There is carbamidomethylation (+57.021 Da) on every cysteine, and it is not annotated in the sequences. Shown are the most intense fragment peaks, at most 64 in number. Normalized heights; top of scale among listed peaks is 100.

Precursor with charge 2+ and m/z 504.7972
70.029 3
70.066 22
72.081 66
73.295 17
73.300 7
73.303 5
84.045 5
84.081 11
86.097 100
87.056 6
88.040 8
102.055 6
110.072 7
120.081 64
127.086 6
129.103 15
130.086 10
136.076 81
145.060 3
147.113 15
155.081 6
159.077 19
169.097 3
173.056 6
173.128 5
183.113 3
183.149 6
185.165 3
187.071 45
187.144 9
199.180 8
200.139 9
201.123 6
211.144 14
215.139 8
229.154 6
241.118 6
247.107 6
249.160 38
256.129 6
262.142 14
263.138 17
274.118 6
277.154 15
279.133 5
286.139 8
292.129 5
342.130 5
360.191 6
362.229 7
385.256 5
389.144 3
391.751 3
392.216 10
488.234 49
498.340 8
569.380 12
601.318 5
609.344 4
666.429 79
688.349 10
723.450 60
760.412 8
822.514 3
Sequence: DAVGPAIRPL - 0.99
Modified residues: none; Precursor mass error: +3.4 ppm; Share of listed intensity explained: 47%; Bond coverage: 7 of 9; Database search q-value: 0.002; Observed mass: 1007.580 Da; Termini: one end was not made by the enzyme; Residues whose order the peaks leave open: D1-A2, P9-L10
Fragment ions: 70.066 is imm. P; 72.081 is imm. V; 86.097 is imm. L/I; 88.040 is a1; 127.086 is internal-GP-CO; 155.081 is internal-GP; 159.077 is a2; 169.097 is internal-PA; 187.071 is b2; 211.144 is y2-H2O; 229.154 is y2; 286.139 is b3; 362.229 is y7^2; 385.256 is y3; 498.340 is y4; 569.380 is y5; 666.429 is y6; 723.450 is y7; 822.514 is y8

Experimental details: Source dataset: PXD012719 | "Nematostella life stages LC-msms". This one is from Nematostella vectensis. Proteins were digested with trypsin. Analysis was carried out on Q Exactive. Note that fragments of known charge are reported as if singly charged.